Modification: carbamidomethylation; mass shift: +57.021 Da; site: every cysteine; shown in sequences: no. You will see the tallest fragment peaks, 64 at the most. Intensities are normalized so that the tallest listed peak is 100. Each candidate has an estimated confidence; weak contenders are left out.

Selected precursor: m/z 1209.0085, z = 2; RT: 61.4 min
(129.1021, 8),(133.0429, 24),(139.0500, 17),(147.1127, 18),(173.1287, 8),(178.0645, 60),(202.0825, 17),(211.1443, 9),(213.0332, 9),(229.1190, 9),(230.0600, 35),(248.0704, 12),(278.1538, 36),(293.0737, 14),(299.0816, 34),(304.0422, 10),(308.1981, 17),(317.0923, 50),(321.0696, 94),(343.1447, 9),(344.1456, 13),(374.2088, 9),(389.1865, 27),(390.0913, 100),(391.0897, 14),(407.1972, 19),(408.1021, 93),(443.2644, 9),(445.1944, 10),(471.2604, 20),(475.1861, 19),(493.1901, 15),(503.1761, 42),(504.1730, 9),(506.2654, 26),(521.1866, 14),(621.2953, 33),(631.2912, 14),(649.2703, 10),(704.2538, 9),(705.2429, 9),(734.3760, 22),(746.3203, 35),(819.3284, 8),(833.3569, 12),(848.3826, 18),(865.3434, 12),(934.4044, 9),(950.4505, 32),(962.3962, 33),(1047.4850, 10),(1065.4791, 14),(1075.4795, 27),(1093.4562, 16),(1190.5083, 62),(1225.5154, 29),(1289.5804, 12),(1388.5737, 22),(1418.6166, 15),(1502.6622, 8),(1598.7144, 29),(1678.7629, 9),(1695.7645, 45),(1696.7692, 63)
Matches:
#1 CCSINSPPLYCDSEIDVEMK (prob. 99%)
Molecular formula: C99H157N25O37S4; Precursor error: -1.3 ppm; Intensity explained: 69%; Protein match: Vitamin D-binding protein (GC, A0A6J2DNB7); Location: 466-485; Neutral mass: 2416.002 Da; Order not shown by the fragments: N5-S6, P8-L9, S13-E14
Ion assignments:
129.1021  y1-H2O
133.0429  a1
147.1127  y1
202.0825  internal NS
211.1443  internal PL
229.1190  internal ID
230.0600  internal CS-H2O
248.0704  internal CS
278.1538  y2
293.0737  a2
308.1981  internal PPL
321.0696  b2
344.1456  internal DVE
374.2088  internal PLY
389.1865  y3-H2O
390.0913  b3-H2O
407.1972  y3
408.1021  b3
445.1944  internal DSEI
471.2604  internal PPLY
475.1861  internal DVEM
493.1901  a4
503.1761  b4-H2O
506.2654  y4
521.1866  b4
621.2953  y5
631.2912  internal PPLYC
649.2703  internal PLYCD
704.2538  b6-H2O
734.3760  y6
746.3203  internal PPLYCD
848.3826  y14^2+
950.4505  y8
1065.4791  y9
1225.5154  y10
1388.5737  y11
1598.7144  y13
1695.7645  y14
1696.7692  y14 13C

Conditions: The analysed material came from Zalophus californianus. Sample conditions: material: plasma, undepleted. The proteins were cleaved with trypsin. Instrument: Orbitrap Fusion Lumos.